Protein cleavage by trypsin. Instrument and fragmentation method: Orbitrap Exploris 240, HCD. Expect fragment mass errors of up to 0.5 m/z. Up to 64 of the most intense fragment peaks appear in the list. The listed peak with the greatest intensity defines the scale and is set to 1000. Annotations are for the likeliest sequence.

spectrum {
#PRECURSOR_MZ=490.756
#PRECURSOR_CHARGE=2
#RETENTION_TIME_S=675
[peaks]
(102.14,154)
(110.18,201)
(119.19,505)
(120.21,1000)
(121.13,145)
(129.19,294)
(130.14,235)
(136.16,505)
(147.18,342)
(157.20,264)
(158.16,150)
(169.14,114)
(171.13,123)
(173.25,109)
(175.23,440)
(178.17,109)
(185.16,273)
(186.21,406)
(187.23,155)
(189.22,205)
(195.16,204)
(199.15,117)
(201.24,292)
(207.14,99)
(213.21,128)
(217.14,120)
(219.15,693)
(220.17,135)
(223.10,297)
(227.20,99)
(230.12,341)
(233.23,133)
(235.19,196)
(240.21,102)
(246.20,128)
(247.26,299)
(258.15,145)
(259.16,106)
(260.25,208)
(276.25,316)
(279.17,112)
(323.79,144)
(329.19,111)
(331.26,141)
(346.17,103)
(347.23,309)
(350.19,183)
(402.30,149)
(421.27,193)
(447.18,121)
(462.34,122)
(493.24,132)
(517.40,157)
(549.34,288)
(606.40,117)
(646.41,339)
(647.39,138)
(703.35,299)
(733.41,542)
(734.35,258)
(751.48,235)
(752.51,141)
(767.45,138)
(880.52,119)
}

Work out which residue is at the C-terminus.
Lysine, i.e. K.

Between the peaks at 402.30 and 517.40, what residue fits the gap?
Measured gap 115.10 versus residue mass 115.03: a match to aspartate (D).

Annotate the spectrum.
  147.18 y1
  260.25 y2
  331.26 y3
  402.30 y4
  517.40 y5
  751.48 y7
  230.12 b2
  129.19 y1-H2O
  213.21 b2-NH3
  447.18 b4-NH3
  703.35 b7-H2O
  136.16 imm(Y)
  752.51 y7 isotope

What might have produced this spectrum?
TQAYDAALK [secure]

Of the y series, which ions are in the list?
y1, y2, y3, y4, y5 and y7.

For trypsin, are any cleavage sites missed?
None were missed.

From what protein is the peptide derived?
peptidylprolyl isomerase (LOC550701, A0A7M7MQV9), residues 252 to 260.

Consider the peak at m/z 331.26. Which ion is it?
You are looking at y3 at m/z 331.26, which corresponds to the last 3 residues (ALK), charge 1+.